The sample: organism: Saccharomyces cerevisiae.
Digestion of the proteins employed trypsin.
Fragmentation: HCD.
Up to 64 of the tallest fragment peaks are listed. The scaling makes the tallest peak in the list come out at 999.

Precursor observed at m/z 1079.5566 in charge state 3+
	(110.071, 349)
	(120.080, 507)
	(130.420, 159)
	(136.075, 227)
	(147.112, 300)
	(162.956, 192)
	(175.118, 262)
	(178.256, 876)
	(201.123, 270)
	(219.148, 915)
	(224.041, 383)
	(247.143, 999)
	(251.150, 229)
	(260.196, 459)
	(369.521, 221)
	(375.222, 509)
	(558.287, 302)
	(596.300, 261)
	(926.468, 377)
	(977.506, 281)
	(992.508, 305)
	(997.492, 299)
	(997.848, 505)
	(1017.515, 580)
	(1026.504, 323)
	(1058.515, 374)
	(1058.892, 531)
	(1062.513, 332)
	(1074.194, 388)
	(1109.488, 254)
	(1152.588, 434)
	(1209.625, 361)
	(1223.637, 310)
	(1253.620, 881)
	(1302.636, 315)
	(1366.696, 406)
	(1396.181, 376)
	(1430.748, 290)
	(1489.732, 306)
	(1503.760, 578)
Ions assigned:
110.071 imm H
120.080 imm F
136.075 imm Y
147.112 y1
201.123 int LS
219.148 a2
247.143 b2
251.150 int LH
260.196 y2
375.222 y3
926.468 b9
992.508 b18^2+
997.492 b10
1152.588 y10
1253.620 y11
1366.696 y12
1503.760 y13
Interpretation: FVLSN(+0.98)GHAVALLYSM(+15.99)LHLTGYDLSIEDLK
Estimated probability: 80%
Runners-up: n/a
Precursor neutral mass: 3235.648 Da